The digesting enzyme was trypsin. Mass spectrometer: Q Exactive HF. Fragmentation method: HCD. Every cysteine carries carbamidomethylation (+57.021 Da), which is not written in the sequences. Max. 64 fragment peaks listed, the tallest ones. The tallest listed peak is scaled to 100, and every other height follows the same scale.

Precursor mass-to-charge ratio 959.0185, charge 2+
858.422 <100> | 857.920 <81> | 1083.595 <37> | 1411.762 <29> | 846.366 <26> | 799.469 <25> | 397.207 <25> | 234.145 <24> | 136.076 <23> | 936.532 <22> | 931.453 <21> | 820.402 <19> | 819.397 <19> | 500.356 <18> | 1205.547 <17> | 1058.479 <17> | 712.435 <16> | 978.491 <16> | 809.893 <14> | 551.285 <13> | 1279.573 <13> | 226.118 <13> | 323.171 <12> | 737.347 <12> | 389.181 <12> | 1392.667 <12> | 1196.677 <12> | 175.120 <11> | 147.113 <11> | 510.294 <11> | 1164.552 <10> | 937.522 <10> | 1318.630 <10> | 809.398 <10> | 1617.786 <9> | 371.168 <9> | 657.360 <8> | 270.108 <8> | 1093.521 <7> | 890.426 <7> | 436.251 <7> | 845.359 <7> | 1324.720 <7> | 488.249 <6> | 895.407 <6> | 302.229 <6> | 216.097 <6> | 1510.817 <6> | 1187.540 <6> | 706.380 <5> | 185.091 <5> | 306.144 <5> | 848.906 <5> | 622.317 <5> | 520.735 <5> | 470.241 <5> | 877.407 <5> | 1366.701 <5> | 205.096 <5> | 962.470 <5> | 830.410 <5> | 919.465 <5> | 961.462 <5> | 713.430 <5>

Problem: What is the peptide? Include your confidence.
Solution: GFTTVSQIFHSPDLVIR
How sure: 99%

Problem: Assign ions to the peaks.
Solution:
1083.60	y9
1411.76	y12
799.47	y7
936.53	y8
500.36	y4
712.44	y6
389.18	b4-H2O
1196.68	y10
175.12	y1
1324.72	y11
488.25	b5-H2O
1510.82	y13
706.38	y12++
306.14	b3
205.10	b2

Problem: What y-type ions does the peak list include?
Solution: y1, y4, y6, y7, y8, y9, y10, y11, y12 and y13.

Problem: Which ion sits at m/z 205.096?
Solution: m/z 205.096 is b2: the first 2 residues (GF), charge 1+.

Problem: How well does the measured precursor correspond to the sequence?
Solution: Theory gives m/z 959.0151; the error is then +3.6 ppm.